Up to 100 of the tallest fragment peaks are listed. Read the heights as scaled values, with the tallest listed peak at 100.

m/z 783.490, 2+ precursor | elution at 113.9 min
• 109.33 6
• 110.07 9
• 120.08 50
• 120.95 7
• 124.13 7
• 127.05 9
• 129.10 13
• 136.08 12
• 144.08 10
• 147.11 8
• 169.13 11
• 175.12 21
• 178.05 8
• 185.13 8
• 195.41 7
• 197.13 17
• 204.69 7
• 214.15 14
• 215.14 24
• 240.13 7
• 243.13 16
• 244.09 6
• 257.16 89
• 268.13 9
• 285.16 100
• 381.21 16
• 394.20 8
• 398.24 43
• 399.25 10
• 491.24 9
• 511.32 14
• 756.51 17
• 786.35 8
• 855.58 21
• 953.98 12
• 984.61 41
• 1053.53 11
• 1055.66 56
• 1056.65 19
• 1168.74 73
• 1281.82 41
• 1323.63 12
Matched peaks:
mz,ion
175.12,y1 +R
756.51,y6
855.58,y7 +V
984.61,y8 +E
1055.66,y9 +A
1168.74,y10 +L
1281.82,y11 +L
285.16,b2 +(cam)-NL
398.24,b3 +L
511.32,b4 +L
268.13,b2-NH3
381.21,b3-NH3
144.08,a1
257.16,a2
185.13,LA internal
Peptide call: (cam)-NLLLAEVINIIKR (0.35)

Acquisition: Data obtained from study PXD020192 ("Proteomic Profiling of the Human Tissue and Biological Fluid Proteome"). This sample is of Homo sapiens origin. Recorded for this sample: material: medulla oblongata; clinical group: normal. The proteins underwent trypsin digestion. Fragmentation was carried out by HCD, with Q Exactive HF as the instrument.